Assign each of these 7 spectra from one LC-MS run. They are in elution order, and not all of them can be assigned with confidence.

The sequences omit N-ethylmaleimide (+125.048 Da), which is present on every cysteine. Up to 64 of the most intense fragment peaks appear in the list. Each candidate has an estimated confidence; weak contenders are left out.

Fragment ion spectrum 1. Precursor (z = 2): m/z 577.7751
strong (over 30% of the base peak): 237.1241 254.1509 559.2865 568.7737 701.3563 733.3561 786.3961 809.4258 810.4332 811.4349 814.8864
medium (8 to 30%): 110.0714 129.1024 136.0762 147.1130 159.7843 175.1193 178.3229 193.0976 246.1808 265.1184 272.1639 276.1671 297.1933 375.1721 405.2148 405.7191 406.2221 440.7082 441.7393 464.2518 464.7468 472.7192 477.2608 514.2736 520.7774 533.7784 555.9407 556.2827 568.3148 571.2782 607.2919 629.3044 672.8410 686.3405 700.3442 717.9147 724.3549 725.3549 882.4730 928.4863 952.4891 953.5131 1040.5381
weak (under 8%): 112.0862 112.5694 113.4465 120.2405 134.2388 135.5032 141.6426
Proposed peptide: no peptide assigned

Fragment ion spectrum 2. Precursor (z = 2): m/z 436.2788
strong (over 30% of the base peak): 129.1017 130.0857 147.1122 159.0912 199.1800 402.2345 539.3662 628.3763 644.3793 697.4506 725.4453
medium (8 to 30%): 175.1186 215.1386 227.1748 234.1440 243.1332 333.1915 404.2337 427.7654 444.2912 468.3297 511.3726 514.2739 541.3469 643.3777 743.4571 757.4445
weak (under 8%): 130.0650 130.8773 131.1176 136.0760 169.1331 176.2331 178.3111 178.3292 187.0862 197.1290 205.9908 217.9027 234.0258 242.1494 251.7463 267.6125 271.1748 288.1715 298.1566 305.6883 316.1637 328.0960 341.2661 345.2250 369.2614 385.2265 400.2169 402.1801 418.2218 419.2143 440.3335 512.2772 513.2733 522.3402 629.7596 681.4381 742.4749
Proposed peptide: no reliable match

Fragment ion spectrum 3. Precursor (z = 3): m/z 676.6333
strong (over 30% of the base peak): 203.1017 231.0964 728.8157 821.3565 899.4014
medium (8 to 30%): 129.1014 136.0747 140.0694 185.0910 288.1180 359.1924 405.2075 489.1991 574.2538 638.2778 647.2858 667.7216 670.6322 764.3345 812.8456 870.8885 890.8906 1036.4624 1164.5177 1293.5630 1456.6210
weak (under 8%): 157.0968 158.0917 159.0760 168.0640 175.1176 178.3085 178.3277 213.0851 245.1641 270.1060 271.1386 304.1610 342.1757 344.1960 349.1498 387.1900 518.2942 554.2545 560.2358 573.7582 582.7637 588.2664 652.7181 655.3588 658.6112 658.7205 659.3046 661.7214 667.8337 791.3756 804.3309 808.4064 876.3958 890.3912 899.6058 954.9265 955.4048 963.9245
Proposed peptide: no reliable match

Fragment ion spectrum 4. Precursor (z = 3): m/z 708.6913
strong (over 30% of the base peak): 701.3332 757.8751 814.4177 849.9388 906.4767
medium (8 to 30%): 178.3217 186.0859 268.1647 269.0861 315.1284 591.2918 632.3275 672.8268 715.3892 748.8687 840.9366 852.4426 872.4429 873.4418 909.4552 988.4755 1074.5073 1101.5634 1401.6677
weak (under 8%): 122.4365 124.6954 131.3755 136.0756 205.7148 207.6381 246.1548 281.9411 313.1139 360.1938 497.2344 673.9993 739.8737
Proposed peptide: no reliable match

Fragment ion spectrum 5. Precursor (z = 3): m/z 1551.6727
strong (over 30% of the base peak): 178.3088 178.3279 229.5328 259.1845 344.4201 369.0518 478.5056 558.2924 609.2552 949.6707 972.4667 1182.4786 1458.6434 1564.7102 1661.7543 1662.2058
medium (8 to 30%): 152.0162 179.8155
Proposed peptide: none found

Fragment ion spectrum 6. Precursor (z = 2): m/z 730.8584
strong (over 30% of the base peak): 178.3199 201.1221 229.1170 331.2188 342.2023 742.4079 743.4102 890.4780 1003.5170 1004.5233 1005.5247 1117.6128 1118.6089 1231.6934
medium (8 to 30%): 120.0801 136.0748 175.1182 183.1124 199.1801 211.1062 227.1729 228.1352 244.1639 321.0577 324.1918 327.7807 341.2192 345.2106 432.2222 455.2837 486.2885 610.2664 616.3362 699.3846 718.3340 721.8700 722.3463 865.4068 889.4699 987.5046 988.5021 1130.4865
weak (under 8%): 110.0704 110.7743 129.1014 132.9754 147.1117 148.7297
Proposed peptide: no peptide assigned
Some peaks fit a peptide that may have been co-isolated: EVLLNFPQATTPK, 2+, precursor 729.40. Ions: 147.1117 [y1] | 229.1170 [b2] | 244.1639 [y2] | 342.2023 [b3] | 345.2106 [y3] | 455.2837 [b4] | 742.4079 [y7] | 1003.5170 [y9]

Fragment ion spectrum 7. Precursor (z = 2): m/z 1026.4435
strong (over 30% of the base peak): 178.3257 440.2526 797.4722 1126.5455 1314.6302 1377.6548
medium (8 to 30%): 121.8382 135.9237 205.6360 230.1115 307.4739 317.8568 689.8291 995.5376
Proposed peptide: TNMDEFGMGSSTTNSIFGR
Match probability: 0.60
Peaks accounted for: 1126.5455 [y11] | 1314.6302 [y13]

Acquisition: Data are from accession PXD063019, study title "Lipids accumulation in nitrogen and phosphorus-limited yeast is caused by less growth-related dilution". Species in the dataset: Yarrowia lipolytica and Rhodotorula toruloides. Sample details: strain: IFO0880; material: cells; method: label-free data-dependent acquisition, Orbitrap Fusion Lumos. The peptides result from digestion with trypsin. The data were collected using HCD fragmentation.